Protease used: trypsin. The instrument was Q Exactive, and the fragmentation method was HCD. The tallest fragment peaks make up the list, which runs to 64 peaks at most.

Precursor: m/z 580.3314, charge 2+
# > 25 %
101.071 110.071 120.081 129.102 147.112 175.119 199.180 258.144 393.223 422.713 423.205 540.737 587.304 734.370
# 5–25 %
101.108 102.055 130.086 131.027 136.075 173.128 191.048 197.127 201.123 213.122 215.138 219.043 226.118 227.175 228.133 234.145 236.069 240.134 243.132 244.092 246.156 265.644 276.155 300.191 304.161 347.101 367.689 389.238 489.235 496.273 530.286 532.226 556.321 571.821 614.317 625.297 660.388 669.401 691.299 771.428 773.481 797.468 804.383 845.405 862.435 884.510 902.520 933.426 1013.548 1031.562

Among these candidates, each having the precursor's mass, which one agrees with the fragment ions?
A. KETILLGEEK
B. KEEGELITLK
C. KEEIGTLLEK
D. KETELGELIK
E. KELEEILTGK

Option C. A count of matched b and y ions gives 7 for A, 6 for B, 11 for C, 5 for D and 6 for E.

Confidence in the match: 99%
Ions assigned:
ion	m/z
a1	101.11
Imm-E	102.06
y1-H2O	129.10
y1-NH3	130.09
y1	147.11
b2-H2O	240.13
b2	258.14
y2	276.16
y3	389.24
p-NH3++	571.82
y6	660.39
b7	771.43
y7	773.48
b8	884.51
y8	902.52
b9	1013.55
y9	1031.56